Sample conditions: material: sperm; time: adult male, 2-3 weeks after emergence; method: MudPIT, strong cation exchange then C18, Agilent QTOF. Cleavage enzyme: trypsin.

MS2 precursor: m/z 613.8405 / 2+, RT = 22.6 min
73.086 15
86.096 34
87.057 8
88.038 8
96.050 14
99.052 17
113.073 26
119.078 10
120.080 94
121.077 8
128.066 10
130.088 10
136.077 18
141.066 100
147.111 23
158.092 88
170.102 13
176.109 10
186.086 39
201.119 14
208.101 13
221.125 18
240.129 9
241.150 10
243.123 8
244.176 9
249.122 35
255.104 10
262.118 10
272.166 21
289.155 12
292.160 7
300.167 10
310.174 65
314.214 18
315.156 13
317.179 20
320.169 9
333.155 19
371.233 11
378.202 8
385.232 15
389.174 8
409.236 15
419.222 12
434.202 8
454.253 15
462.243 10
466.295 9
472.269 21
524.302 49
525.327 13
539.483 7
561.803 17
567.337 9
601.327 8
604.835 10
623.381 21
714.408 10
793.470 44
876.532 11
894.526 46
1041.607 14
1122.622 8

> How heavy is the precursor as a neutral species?
Computed: 1225.666 Da. Method: (m/z − 1.00728) × 2.

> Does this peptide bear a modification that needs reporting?
No modification to report.

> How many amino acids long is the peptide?
It has 11 residues.

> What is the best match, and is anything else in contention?
NAFTGLVTIYK
Certainty: 99%

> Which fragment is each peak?
y1 at 147.111, y2 at 310.174, y4 at 524.302, y5 at 623.381, y7 at 793.470, y8 at 894.526, y9 at 1041.607, b2 at 186.086, b3 at 333.155, b4 at 434.202, y1-NH3 at 130.088, y2-H2O at 292.160, y8-H2O at 876.532, a1 at 87.057, a2 at 158.092, prec-H2O 2+ at 604.835, internal-VT at 201.119, internal-FT-CO at 221.125, internal-FT at 249.122, internal-TGLV at 371.233, internal-TIY at 378.202, internal-FTGL at 419.222, Imm-L/I at 86.096, Imm-F at 120.080, Imm-Y at 136.077

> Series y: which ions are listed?
y1, y2, y4, y5, y7, y8 and y9.